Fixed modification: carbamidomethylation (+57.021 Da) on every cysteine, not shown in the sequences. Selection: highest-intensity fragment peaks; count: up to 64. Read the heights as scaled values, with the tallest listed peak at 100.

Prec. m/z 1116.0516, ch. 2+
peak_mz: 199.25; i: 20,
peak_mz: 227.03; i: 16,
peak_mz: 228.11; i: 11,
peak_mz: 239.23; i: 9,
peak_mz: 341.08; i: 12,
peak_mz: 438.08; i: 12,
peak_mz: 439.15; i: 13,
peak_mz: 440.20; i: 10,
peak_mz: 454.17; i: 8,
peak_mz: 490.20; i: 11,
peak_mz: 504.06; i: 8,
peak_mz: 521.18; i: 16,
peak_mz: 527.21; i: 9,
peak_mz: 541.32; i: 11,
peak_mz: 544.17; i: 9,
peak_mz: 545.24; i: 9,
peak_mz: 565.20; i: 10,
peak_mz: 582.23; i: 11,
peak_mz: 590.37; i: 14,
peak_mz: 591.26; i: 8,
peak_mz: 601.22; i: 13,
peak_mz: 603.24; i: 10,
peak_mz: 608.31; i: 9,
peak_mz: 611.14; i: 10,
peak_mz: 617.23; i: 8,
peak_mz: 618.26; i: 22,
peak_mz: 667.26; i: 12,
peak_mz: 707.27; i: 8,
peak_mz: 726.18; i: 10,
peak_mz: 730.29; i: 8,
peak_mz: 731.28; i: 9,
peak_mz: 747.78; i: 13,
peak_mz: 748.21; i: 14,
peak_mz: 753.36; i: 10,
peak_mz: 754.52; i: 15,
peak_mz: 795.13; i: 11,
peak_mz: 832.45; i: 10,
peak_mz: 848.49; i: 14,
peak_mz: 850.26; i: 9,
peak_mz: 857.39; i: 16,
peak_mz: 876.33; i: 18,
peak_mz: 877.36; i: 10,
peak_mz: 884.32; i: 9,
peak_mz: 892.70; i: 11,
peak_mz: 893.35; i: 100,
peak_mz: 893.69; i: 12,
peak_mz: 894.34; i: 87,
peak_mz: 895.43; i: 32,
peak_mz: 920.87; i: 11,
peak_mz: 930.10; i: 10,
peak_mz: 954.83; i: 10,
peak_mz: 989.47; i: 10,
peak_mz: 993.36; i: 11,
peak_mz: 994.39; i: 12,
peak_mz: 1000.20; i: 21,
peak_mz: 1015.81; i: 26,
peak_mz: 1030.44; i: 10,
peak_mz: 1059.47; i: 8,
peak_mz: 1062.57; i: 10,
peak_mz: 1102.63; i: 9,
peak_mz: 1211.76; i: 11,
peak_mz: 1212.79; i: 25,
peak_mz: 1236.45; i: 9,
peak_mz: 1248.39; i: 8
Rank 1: LIIGGQNEDWLVPENNYEK, 90%
Modifications: none | Elemental formula: C100H151N25O33 | Calculated mass: 2230.0906 Da | Matched intensity: 22% | Backbone bonds with an ion: 7 of 18 | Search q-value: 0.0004 | Protein: DUF3531 domain-containing protein (Tery_3749, Q10Y73) | Species: Trichodesmium erythraeum | Observed mass: 2230.089 Da
Annotated peaks: 439.15 (y3), 667.26 (y5), 893.35 (y7), 1059.47 (y18 2+), 227.03 (b2), 454.17 (b5), 582.23 (b6), 876.33 (y7-NH3), 565.20 (b6-NH3), 877.36 (y7-NH3 isotope)

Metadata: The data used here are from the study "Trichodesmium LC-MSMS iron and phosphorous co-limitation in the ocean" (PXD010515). Taxonomy: Trichodesmium erythraeum IMS101. Recorded for this sample: strain: IMS101. The protease here was trypsin. What were the spectra measured on? Orbitrap Fusion. Expect fragment mass errors of up to 0.5 m/z.